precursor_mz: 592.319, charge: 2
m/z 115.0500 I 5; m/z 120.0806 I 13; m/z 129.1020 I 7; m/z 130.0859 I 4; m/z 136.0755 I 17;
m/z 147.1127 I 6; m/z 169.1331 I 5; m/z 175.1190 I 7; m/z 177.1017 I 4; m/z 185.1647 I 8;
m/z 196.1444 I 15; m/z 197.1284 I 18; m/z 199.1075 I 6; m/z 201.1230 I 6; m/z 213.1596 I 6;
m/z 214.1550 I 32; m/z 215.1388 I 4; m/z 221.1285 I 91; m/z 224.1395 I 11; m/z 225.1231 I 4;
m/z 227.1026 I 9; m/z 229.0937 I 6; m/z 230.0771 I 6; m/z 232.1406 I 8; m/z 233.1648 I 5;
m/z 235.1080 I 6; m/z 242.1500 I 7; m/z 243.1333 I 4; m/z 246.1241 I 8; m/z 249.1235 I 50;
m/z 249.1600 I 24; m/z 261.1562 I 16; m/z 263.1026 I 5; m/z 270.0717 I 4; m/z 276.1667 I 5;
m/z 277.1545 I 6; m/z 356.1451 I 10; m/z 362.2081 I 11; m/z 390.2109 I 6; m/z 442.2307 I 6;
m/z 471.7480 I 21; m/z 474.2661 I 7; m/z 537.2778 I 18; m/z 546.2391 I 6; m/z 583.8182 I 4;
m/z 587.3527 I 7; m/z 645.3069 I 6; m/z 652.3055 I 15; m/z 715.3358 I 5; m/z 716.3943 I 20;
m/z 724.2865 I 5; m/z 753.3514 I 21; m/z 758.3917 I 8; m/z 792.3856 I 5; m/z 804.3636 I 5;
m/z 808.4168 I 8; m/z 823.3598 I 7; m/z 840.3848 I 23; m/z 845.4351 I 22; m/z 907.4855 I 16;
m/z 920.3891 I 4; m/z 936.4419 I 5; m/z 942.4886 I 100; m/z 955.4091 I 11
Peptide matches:
- QLPEELLEGR (99%)
Modified residues: none
Molecular formula: C51H86N14O18
Theoretical neutral mass: 1182.6245 Da
Matched intensity: 31%
Order not fixed by the main ion series: Q1-L2, L7-E8
Fragment matches:
m/z 175.1190: y1
m/z 214.1550: a2
m/z 224.1395: b2-H2O
m/z 225.1231: b2-NH3
m/z 232.1406: y2
m/z 242.1500: b2
m/z 356.1451: PEE internal
m/z 471.7480: y8 2+
m/z 474.2661: y4
m/z 587.3527: y5
m/z 716.3943: y6
m/z 845.4351: y7
m/z 942.4886: y8

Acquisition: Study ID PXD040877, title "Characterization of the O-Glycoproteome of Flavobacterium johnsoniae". Sample species: Flavobacterium johnsoniae UW101. Sample details: strain: UW101; extract: SDS-PAGE gel bands, trypsin digest. Digestion enzyme: trypsin. Instrument | Orbitrap Fusion Lumos.